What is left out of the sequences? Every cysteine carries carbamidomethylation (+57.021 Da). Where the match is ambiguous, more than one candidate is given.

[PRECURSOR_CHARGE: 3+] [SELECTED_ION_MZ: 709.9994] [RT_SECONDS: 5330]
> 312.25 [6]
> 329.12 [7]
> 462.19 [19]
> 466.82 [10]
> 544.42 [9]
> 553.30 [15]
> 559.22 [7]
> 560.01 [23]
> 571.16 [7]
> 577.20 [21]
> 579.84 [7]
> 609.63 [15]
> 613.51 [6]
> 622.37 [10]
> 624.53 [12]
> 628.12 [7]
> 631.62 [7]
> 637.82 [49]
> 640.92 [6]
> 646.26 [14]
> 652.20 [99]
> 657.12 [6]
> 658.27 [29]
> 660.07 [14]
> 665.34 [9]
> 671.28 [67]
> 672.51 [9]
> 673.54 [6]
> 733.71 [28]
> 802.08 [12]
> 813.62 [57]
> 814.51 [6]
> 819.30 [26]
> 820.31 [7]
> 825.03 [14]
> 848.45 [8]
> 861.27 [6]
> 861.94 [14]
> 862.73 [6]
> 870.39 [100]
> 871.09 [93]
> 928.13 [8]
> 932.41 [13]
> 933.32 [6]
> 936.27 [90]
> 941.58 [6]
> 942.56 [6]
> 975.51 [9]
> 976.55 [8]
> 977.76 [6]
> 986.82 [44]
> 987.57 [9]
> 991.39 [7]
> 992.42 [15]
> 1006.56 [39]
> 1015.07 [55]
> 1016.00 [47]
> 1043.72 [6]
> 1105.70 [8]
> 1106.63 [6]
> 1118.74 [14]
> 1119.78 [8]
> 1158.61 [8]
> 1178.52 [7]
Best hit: VGTMNCFTVWINKN[Deamidated]GEKE (0.95)
PTMs: deamidation on N14
Elemental formula: C92H142N24O30S2
Calculated monoisotopic mass: 2126.9765 Da
Intensity explained: 50%
Backbone bonds with an ion: 13 of 17
Protein match: Branched-chain-amino-acid aminotransferase, mitochondrial (eca39, O14370)
Observed mass: 2126.976 Da
Residues whose order the peaks leave open: N12-K13, G15-E18
Marked peaks: 462.19 y4, 577.20 y5, 819.30 y7, 932.41 y8, 466.82 y8^2, 1118.74 y9, 560.01 y9^2, 609.63 y10^2, 660.07 y11^2, 733.71 y12^2, 813.62 y13^2, 870.39 y14^2, 936.27 y15^2, 624.53 y15^3, 986.82 y16^2, 658.27 y16^3, 1015.07 y17^2, 559.22 y5-H2O, 992.42 b9-H2O, 1178.52 b10-H2O, 825.03 b14-H2O^2, 646.26 b6-NH3 or b11-H2O^2, 820.31 y7 13C, 933.32 y8 13C, 1119.78 y9 13C

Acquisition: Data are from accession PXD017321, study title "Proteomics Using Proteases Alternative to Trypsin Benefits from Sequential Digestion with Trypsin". The material is from Schizosaccharomyces pombe OY26. Cells lysed in RIPA with protease inhibitors, short in-gel run on 4-12% Bis-Tris gel, reduction/alkylation, in-gel digestion (AspN or GluC, 16 h), C18 StageTip desalting; nanoLC C18 110 min gradient, Orbitrap Elite, top-20 CID in ion trap. Experimental condition: strain: oy26; material: whole cell lysate; extract: in-gel digest with GluC. The proteins were cleaved with Glu-C. The spectra come from LTQ Orbitrap Elite, and fragmentation was by CID. Expect fragment mass errors of up to 0.5 m/z.